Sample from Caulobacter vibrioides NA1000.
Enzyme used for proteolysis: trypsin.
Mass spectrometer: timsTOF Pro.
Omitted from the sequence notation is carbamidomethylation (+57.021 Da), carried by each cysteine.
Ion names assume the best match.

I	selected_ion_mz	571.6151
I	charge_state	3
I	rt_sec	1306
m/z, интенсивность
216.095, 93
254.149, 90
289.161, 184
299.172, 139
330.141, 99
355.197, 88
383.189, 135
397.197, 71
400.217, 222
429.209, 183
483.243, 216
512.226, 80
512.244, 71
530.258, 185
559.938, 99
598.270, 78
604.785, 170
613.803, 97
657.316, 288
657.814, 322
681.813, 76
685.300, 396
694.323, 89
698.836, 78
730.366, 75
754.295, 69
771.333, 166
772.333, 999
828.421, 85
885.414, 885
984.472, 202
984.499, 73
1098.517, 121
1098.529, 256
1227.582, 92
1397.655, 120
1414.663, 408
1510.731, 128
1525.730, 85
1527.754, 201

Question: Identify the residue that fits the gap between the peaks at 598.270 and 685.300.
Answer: Difference 87.030, in line with serine (S) (residue mass 87.032).

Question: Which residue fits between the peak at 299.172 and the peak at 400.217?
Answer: The residue matching the gap of 101.045 is threonine (T), residue mass 101.048.

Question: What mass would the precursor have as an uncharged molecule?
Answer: Taking the proton mass 1.00728 off the m/z and then multiplying by 3 gives 1711.823 Da.

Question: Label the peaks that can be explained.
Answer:
| m/z | ion |
|---|---|
| 289.16 | y3 |
| 483.24 | y5 |
| 598.27 | y6 |
| 685.30 | y7 |
| 772.33 | y8 |
| 885.41 | y9 |
| 1098.53 | y11 |
| 613.80 | y12(2+) |
| 657.32 | y13(2+) |
| 1414.66 | y14 |
| 1527.75 | y15 |
| 299.17 | b3 |
| 400.22 | b4 |
| 828.42 | b8 |
| 604.79 | y12-H2O(2+) |
| 1397.66 | y14-NH3 |
| 698.84 | y14-H2O(2+) |
| 1510.73 | y15-NH3 |
| 383.19 | b4-NH3 |
| 330.14 | internal SQN |
| 429.21 | internal SQNV |
| 657.81 | y13(2+) isotope |

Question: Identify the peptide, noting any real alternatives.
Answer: ANLTSQNVISSDGHGGR
Chance of being right: 99%

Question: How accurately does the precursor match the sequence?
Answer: Against the calculated m/z of 571.6152, the error is -0.2 ppm.

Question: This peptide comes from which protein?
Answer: ORF6N domain protein (CCNA_03466, A0A0H3CDC7), residues 65 to 81.

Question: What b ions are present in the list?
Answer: b3, b4 and b8.